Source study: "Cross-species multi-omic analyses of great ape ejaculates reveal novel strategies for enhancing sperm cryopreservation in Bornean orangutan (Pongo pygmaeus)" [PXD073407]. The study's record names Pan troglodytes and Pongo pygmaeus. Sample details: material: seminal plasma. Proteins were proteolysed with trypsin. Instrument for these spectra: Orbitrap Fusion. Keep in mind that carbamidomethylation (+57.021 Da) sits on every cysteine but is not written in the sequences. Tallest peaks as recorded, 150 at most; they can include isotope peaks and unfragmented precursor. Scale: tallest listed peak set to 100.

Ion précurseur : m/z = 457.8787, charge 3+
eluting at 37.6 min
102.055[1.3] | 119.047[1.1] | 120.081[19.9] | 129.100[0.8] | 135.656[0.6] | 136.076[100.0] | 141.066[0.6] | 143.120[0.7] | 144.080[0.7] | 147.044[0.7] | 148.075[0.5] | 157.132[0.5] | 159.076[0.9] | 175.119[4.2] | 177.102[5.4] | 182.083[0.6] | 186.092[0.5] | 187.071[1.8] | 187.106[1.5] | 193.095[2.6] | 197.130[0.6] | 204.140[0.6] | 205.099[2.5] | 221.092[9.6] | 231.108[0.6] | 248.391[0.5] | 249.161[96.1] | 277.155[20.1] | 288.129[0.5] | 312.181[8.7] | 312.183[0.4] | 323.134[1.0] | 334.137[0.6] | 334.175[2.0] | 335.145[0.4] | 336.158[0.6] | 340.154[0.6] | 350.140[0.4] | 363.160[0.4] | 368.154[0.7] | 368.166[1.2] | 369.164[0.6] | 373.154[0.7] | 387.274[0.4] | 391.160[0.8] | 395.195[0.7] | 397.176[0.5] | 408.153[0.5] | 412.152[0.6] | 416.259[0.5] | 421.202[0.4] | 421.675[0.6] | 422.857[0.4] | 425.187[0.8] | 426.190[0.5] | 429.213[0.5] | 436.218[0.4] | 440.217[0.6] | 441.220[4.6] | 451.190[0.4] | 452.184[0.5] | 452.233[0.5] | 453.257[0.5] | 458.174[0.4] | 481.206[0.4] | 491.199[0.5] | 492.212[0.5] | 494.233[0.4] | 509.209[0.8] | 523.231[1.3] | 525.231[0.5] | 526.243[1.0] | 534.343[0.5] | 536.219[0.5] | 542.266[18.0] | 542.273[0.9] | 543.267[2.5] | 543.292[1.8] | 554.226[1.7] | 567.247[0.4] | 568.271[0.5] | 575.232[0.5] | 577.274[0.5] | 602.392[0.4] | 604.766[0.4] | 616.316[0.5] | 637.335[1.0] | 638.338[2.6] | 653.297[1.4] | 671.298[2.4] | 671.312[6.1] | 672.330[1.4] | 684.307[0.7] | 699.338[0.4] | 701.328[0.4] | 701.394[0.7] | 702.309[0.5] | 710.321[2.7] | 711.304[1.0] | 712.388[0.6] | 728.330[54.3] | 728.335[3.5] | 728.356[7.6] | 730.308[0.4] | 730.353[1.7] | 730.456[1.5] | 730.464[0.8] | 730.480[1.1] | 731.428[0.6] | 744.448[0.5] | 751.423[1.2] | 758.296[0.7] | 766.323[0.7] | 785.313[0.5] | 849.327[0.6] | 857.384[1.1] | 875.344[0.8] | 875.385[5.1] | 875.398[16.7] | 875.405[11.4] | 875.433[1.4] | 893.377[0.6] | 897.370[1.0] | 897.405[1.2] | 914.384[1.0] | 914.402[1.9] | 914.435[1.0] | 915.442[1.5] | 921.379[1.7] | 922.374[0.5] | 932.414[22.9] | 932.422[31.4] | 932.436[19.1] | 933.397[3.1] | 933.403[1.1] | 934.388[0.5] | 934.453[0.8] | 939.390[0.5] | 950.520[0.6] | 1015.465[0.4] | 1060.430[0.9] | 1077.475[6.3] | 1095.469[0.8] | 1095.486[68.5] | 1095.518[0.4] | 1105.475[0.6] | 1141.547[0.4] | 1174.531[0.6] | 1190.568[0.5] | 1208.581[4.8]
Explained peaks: imm. E (102.055), imm. F (120.081), imm. Y (136.076), int(GE-CO) (159.076), y1 (175.119), int(GF-CO) (177.102), int(GE) (187.071), int(GF) (205.099), int(YG) (221.092), a2 (249.161), b2 (277.155), y2 (312.181), int(FGE) (334.137), int(LYG) (334.175), y5++ (336.158), int(TEH) (368.154), int(GFGE) (391.160), b3 (440.217), y3 (441.220), y4 (542.266), y4 iso1 (543.267), y5-H2O (653.297), y5 (671.312), b6 (701.328), y6-H2O (710.321), y6-NH3 (711.304), y6 (728.330), y7-H2O (857.384), y7 (875.398), y8-H2O (914.402), y8 (932.422), y9-H2O (1077.475), y9 (1095.486), y10-H2O (1190.568), y10 (1208.581)
Top candidate: YLYGFGETEHR
Confidence: 0.99
Other contenders: none close
Elemental formula: C63H86N16O19 | Share of listed intensity explained: 76% | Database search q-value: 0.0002 | Measured neutral mass: 1370.614 Da